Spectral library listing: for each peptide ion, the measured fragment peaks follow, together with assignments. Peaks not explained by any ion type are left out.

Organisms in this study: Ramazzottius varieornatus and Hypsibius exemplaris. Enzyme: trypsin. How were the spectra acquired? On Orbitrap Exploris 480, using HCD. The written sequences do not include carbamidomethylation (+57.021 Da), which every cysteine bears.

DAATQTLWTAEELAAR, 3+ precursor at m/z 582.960
155.082 6 internal-AT-H2O
158.092 5 y(1)-NH3+
159.076 76 a(2)+
159.092 100 immonium W
173.092 29 internal-AT
175.119 30 y(1)+
187.070 75 b(2)+
187.144 10 internal-TL-CO
201.087 10 internal-AE
215.139 6 internal-TL
229.131 5 y(2)-NH3+
230.114 25 a(3)+
246.156 26 y(2)+
258.108 28 b(3)+
300.169 9 y(3)-NH3+
317.193 50 y(3)+
330.128 7 internal-AEE
331.160 9 a(4)+
341.146 10 b(4)-H2O+
354.168 5 internal-EEL-H2O
359.156 18 b(4)+
372.179 6 internal-EEL
402.197 8 internal-ATQT
430.278 55 y(4)+
469.209 7 b(5)-H2O+
541.310 5 y(5)-H2O+
559.319 73 y(5)+
570.253 18 b(6)-H2O+
588.266 13 b(6)+
670.349 10 y(6)-H2O+
683.339 20 b(7)-H2O+
685.861 8 y(12)-H2O++
688.361 95 y(6)+
701.350 12 b(7)+
759.400 99 y(7)+
860.449 90 y(8)+
1028.522 15 y(9)-H2O+
1046.525 59 y(9)+
1260.659 6 y(11)+
Probability correct: 0.99

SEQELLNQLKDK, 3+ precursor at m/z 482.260
189.087 100 a(2)+
217.082 73 b(2)+
230.115 10 internal-EQ-CO
240.098 21 internal-EQ-H2O
258.107 17 internal-EQ
262.140 25 y(2)+
373.215 19 y(6)++
429.752 30 y(7)++
486.297 30 y(8)++
503.323 19 y(4)+
550.818 19 y(9)++
605.849 36 y(10)-H2O++
606.339 61 y(10)-NH3++
631.388 13 y(5)+
728.395 13 y(6)-NH3+
745.417 51 y(6)+
858.506 20 y(7)+
971.580 19 y(8)+
Probability correct: 0.99

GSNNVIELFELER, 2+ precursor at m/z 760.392
175.119 12 y(1)+
356.120 11 b(4)-NH3+
373.148 9 b(4)+
455.196 12 b(5)-NH3+
472.213 13 b(5)+
546.284 10 y(4)+
806.441 23 y(6)+
935.484 50 y(7)+
1048.573 100 y(8)+
1147.621 12 y(9)+
Probability correct: 0.99

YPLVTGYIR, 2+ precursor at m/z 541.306
136.076 67 immonium Y
175.119 17 y(1)+
183.149 37 internal-PL-CO
211.144 35 internal-PL
233.129 30 a(2)+
261.124 25 b(2)+
374.207 11 b(3)+
459.775 35 y(8)++
508.288 16 y(4)+
609.337 69 y(5)+
708.402 100 y(6)+
821.488 77 y(7)+
918.542 23 y(8)+
Probability correct: 0.99

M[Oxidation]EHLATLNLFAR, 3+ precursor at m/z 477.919
158.092 14 y(1)-NH3+
175.119 45 y(1)+
200.140 14 internal-LN-CO
219.112 6 internal-FA
228.135 8 internal-LN
229.130 14 y(2)-NH3+
246.156 49 y(2)+
251.149 7 internal-HL
341.155 7 b(6)-H2O++
376.200 10 y(3)-NH3+
393.226 100 y(3)+
414.146 23 b(3)+
499.238 13 a(4)+
506.310 59 y(4)+
527.229 22 b(4)+
570.271 6 a(5)+
598.266 38 b(5)+
603.328 37 y(5)-NH3+
620.354 82 y(5)+
681.304 62 b(6)-H2O+
699.312 43 b(6)+
716.413 15 y(6)-NH3+
733.444 11 y(6)+
794.393 13 b(7)-H2O+
926.445 21 b(8)+
Probability correct: 0.99